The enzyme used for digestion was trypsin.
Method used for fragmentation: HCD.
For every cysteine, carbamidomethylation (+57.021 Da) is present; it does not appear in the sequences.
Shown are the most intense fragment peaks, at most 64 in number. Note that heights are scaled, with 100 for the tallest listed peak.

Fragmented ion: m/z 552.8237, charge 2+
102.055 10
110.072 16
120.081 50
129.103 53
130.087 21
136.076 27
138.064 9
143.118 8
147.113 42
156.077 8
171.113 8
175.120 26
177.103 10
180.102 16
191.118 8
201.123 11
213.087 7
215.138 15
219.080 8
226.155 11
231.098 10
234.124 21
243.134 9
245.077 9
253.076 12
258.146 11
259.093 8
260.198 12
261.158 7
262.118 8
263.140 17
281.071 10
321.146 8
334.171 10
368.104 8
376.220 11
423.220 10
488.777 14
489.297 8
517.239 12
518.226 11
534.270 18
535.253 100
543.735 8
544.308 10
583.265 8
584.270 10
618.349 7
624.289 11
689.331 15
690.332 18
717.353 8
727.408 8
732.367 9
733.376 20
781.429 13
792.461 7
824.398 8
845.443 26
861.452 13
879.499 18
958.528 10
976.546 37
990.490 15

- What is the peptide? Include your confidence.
  1. KPSGGFASLIK | 0.99

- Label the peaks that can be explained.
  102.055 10 unassigned
110.072 16 unassigned
120.081 50 Imm-F
129.103 53 y1-H2O
130.087 21 y1-NH3
136.076 27 unassigned
138.064 9 unassigned
143.118 8 unassigned
147.113 42 y1
156.077 8 unassigned
171.113 8 unassigned
175.120 26 unassigned
177.103 10 unassigned
180.102 16 unassigned
191.118 8 unassigned
201.123 11 unassigned
213.087 7 unassigned
215.138 15 unassigned
219.080 8 unassigned
226.155 11 b2
231.098 10 unassigned
234.124 21 unassigned
243.134 9 unassigned
245.077 9 unassigned
253.076 12 unassigned
258.146 11 unassigned
259.093 8 unassigned
260.198 12 y2
261.158 7 unassigned
262.118 8 internal-GGF
263.140 17 unassigned
281.071 10 unassigned
321.146 8 unassigned
334.171 10 unassigned
368.104 8 unassigned
376.220 11 unassigned
423.220 10 unassigned
488.777 14 y10++
489.297 8 unassigned
517.239 12 internal-PSGGFA
518.226 11 unassigned
534.270 18 unassigned
535.253 100 unassigned
543.735 8 unassigned
544.308 10 p-NH3++
583.265 8 unassigned
584.270 10 unassigned
618.349 7 unassigned
624.289 11 unassigned
689.331 15 unassigned
690.332 18 unassigned
717.353 8 unassigned
727.408 8 unassigned
732.367 9 b8
733.376 20 unassigned
781.429 13 unassigned
792.461 7 y8
824.398 8 unassigned
845.443 26 b9
861.452 13 unassigned
879.499 18 y9
958.528 10 b10
976.546 37 y10
990.490 15 unassigned

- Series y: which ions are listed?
  y1, y2, y8, y9 and y10.

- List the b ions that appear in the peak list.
  b2, b8, b9 and b10.

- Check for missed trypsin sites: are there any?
  None present.

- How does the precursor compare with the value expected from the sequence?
  The calculated value is m/z 552.8242, and the resulting error is -0.9 ppm.